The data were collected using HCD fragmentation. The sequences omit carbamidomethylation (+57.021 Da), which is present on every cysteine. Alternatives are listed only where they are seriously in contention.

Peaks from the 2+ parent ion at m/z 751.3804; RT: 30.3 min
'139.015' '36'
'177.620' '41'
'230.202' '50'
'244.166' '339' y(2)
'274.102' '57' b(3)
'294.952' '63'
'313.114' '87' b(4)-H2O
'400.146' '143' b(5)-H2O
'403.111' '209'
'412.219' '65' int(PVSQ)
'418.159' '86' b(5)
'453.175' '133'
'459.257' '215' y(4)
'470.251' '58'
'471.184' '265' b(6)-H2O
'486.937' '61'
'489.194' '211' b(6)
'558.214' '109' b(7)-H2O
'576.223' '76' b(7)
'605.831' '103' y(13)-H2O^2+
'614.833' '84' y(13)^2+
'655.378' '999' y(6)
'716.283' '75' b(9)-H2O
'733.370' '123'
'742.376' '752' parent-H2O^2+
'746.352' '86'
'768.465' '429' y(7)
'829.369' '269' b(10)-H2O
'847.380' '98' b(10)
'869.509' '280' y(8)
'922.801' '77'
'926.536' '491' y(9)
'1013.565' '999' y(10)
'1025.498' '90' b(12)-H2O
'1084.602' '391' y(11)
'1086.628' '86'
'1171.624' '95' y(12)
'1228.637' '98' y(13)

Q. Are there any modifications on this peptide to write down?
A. No, nothing to report.

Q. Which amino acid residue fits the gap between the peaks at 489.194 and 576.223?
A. Peak-to-peak difference 87.029; matches serine (S), residue mass 87.032.

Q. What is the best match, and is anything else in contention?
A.
1. DGTGSASGTLPVSQPK (very high, 99%)

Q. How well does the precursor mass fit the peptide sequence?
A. The calculated m/z comes out at 751.3783, for an error of +2.8 ppm.

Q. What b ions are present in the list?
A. b3, b5, b6, b7 and b10.